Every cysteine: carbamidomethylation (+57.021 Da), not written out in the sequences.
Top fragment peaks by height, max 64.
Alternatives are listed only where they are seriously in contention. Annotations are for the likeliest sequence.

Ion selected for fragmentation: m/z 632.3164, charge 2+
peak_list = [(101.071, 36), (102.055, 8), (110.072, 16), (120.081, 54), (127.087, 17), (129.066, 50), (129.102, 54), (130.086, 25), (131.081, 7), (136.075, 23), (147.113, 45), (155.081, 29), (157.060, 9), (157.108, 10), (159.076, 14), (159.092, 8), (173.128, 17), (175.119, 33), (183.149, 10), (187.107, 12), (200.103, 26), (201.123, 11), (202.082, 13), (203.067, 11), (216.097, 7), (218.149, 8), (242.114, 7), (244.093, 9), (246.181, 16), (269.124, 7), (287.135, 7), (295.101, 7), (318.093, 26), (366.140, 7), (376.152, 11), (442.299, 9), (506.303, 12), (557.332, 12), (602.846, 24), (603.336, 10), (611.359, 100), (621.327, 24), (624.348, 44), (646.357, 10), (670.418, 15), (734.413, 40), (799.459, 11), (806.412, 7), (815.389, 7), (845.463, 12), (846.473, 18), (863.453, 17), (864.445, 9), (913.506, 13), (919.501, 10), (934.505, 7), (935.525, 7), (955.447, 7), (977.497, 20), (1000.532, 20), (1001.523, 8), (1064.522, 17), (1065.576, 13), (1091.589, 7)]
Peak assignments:
147.113 → y1
246.181 → y2
506.303 → y4
621.327 → y5
734.413 → y6
863.453 → y7
977.497 → y8
1064.522 → y9
129.066 → b2
200.103 → b3
287.135 → b4
129.102 → y1-H2O
130.086 → y1-NH3
442.299 → y4-CH4SO
557.332 → y5-CH4SO
799.459 → y7-CH4SO
1000.532 → y9-CH4SO
269.124 → b4-H2O
101.071 → a2
376.152 → LDM(+15.99) internal
102.055 → immonium E
Top hit: GAASNELDM(+15.99)IVK
Confidence: 99%
Alternatives: none in contention
Mods: oxidation on M9; Formula: C52H90N14O20S; Explained intensity: 40%; Taxon: Dreissena polymorpha; Order not shown by the fragments: G1-A2, M9-I10

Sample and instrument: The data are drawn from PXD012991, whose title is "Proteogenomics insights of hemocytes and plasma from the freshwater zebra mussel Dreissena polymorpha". This one is from Dreissena polymorpha. Enzyme: trypsin. The mass spectrometer used for acquisition was Q Exactive.